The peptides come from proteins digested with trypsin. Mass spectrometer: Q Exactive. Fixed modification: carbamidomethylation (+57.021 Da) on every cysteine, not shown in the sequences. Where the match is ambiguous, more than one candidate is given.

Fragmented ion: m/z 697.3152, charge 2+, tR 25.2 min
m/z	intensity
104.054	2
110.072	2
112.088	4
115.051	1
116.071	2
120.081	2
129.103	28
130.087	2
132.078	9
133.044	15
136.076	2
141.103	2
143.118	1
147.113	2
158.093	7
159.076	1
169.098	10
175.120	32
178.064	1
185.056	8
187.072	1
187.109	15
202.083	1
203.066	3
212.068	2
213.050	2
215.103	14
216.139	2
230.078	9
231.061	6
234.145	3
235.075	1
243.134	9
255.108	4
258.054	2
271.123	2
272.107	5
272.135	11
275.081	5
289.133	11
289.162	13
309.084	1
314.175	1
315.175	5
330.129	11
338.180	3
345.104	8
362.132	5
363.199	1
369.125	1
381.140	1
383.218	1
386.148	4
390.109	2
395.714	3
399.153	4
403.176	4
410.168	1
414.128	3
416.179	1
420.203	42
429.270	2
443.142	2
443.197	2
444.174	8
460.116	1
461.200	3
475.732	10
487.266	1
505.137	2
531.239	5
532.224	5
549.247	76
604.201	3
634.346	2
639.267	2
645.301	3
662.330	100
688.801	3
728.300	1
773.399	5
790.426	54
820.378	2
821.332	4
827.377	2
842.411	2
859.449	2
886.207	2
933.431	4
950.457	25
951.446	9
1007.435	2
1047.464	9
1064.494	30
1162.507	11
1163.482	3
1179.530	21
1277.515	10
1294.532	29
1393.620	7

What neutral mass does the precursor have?
1392.616 Da, found by subtracting 1.00728 from the m/z and multiplying the difference by 2.

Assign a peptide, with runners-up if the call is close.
{"VDDNCKLEMNR": "very strong, 99%"}

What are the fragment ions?
662.330 y5
549.247 y4
790.426 y6
420.203 y3
175.120 y1
1064.494 y8
950.457 y7
1179.530 y9
133.044 C(cam) immonium
187.109 a2
215.103 b2
289.162 y2
272.135 y2-NH3
330.129 b3
1162.507 y9-NH3
289.133 int CK
475.732 y7^2
230.078 int DN
243.134 int LE
1047.464 y8-NH3
444.174 b4
345.104 int DDN
1393.620 precursor
158.093 y1-NH3
231.061 int DD
532.224 y4-NH3
531.239 y4-H2O
275.081 int NC
773.399 y6-NH3
403.176 y3-NH3
933.431 y7-NH3
112.088 R-NH3 immonium
604.201 b5
395.714 y6^2
203.066 int DD-CO
688.801 precursor-NH3^2
645.301 y5-NH3
390.109 int DNC
505.137 int DDNC
827.377 b7-H2O
639.267 y10-NH3^2
104.054 M immonium
202.083 int DN-CO
416.179 a4

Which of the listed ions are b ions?
b2, b3, b4 and b5.

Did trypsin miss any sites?
Total missed: 1 (after K6).

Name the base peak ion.
That peak, m/z 662.330, is y5: the last 5 residues (LEMNR), charge 1+.